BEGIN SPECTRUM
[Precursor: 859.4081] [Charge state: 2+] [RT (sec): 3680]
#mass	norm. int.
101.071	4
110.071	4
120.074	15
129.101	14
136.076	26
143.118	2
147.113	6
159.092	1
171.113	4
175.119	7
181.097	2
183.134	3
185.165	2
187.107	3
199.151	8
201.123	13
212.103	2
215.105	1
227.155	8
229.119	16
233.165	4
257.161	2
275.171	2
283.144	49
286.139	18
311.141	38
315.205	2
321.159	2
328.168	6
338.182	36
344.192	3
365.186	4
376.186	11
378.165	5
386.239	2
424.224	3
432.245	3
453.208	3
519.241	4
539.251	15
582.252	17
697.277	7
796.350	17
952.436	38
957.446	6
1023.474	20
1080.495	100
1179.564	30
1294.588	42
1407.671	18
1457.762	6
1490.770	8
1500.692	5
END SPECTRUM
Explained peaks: 175.119 -> y1, 338.182 -> y2, 453.208 -> y3, 582.252 -> y4, 697.277 -> y5, 796.350 -> y6, 952.436 -> y8, 1023.474 -> y9, 1080.495 -> y10, 1179.564 -> y11, 1294.588 -> y12, 1407.671 -> y13, 311.141 -> b2, 424.224 -> b3, 539.251 -> b4, 321.159 -> y2-NH3, 283.144 -> a2, 201.123 -> ID-CO internal, 229.119 -> ID internal, 376.186 -> FID internal, 136.076 -> imm(Y)
Putative peptide: YFIDVGAGVVDEDYR (near certain, 99%)
Modifications: none | Formula: C78H112N18O26 | Calculated monoisotopic mass: 1716.7995 Da | Precursor mass error: +1.2 ppm | Share of listed intensity explained: 76% | Measured neutral mass: 1716.802 Da

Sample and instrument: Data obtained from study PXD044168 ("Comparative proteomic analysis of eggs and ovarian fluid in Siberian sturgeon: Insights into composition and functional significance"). The biological material was derived from Acipenser baerii. Protease used: trypsin. MS/MS acquired on Orbitrap Exploris 480.